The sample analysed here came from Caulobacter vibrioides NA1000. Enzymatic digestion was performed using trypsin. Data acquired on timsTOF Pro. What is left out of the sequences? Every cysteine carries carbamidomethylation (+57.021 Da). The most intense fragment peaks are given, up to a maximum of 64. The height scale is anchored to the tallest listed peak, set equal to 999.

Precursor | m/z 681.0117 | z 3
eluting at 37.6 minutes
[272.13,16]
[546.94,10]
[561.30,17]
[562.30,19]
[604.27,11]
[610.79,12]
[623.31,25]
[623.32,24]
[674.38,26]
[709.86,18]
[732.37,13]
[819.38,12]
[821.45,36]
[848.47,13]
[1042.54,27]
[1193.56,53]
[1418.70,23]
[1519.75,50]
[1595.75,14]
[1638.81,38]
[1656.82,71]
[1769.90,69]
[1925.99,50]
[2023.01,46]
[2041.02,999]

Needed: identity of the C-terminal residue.
Arginine, R.

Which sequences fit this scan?
1. DGVLHTPKPDCFLDGITR [99%]

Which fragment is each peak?
272.13  b3
561.30  y5
610.79  b11 2+
623.32  b6
674.38  y6
709.86  y12 2+
821.45  y7
848.47  b8
1042.54  b10-H2O
1193.56  y10
1418.70  y12
1519.75  y13
1595.75  b14
1638.81  y14-H2O
1656.82  y14
1769.90  y15
1925.99  y17
2041.02  precursor

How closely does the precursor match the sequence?
The calculated m/z comes out at 681.0106, for an error of +1.7 ppm.

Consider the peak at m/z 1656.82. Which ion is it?
m/z 1656.82 corresponds to y14, i.e. the last 14 residues (HTPKPDCFLDGITR), charge 1+.